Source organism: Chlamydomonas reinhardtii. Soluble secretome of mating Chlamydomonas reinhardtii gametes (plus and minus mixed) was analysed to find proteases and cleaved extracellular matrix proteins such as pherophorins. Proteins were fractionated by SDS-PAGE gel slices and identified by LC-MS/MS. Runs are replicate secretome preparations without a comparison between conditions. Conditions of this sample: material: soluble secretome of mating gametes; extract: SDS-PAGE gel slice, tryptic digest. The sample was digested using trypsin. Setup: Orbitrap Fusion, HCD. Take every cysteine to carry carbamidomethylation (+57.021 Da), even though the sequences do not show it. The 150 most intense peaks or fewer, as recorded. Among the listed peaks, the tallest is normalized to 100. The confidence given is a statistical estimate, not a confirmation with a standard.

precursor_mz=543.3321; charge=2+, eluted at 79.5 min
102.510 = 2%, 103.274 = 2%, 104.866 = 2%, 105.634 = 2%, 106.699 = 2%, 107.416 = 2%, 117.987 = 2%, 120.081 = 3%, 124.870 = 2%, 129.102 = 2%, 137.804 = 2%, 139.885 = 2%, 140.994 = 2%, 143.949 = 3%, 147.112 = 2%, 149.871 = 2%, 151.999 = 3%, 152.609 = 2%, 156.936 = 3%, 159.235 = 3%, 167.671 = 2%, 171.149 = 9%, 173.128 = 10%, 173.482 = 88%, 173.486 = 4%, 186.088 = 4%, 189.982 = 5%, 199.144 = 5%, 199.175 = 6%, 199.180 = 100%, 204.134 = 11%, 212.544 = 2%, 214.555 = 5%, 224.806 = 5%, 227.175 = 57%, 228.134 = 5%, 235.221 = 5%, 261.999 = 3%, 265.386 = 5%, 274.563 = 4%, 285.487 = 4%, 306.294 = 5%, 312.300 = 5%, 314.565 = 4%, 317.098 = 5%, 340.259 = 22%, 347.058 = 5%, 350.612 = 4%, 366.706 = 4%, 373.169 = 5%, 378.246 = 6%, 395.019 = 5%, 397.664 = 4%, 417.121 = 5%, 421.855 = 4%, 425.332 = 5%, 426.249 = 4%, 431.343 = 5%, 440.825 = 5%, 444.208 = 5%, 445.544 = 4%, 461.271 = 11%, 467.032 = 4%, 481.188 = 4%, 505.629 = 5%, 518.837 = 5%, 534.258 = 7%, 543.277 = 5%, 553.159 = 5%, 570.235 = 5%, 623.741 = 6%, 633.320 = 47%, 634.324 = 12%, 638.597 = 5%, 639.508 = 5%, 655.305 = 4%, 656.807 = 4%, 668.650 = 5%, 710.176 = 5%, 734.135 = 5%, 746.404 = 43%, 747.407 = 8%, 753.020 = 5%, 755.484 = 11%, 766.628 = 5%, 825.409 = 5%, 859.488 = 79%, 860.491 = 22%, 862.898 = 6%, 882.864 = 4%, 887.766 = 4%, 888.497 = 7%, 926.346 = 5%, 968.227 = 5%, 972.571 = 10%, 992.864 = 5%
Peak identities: y1 = 147.112 | y2 = 204.134 | y5 = 461.271 | y7 = 633.320 | y8 = 746.404 | y9 = 859.488 | y10 = 972.571 | b2 = 227.175 | b3 = 340.259 | y1-H2O = 129.102 | a2 = 199.180 | int. AVG = 228.134 | int. LGDS = 373.169 | y7 iso1 = 634.324 | y8 iso1 = 747.407 | y9 iso1 = 860.491
Potential peptides: {"IILLGDSAVGK": "99%"}
Mods: none
Molecular formula: C49H88N12O15
Precursor mass error: +0.4 ppm
Bonds covered: 7 of 10
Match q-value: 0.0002
Protein: Uncharacterized protein (CHLRE_17g722350v5, A8J6H1)
Residues: 26-36
Precursor neutral mass: 1084.650 Da